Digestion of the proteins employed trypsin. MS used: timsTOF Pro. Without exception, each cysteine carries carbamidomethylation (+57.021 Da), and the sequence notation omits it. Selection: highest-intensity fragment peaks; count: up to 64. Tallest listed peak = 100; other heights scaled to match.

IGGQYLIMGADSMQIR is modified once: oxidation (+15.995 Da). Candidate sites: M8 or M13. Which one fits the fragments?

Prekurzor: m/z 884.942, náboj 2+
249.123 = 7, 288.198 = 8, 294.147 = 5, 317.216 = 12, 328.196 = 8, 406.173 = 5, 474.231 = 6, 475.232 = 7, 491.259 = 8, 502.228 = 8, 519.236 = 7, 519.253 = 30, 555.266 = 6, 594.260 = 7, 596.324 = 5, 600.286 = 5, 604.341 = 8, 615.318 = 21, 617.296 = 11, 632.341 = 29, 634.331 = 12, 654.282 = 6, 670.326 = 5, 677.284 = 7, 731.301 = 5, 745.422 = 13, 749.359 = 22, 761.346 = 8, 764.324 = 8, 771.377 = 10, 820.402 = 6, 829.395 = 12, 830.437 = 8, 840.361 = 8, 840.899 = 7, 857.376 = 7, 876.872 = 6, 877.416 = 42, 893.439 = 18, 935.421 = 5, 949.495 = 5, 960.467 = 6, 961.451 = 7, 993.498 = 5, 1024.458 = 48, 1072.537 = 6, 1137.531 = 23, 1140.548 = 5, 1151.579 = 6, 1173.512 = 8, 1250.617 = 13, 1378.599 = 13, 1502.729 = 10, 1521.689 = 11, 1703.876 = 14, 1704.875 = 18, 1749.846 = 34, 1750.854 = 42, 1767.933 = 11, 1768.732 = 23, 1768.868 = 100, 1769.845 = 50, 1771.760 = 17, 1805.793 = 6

It is M8, and not M13, that fits y5 at 634.331, y6 at 749.359 and y8 at 877.416. The site is M8, that is, IGGQYLIM[Oxidation]GADSMQIR.

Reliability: secure
Fragment assignments: 288.20 -> y2 | 406.17 -> internal GGQY | 491.26 -> a5 | 502.23 -> b5-NH3 | 519.25 -> b5 | 604.34 -> a6 | 615.32 -> b6-NH3 | 617.30 -> y5-NH3 | 632.34 -> b6 | 634.33 -> y5 | 745.42 -> b7 | 749.36 -> y6 | 771.38 -> y13(2+) | 820.40 -> y7 | 877.42 -> y8 | 949.50 -> b9 | 1024.46 -> y9 | 1137.53 -> y10 | 1250.62 -> y11 | 1768.87 -> precursor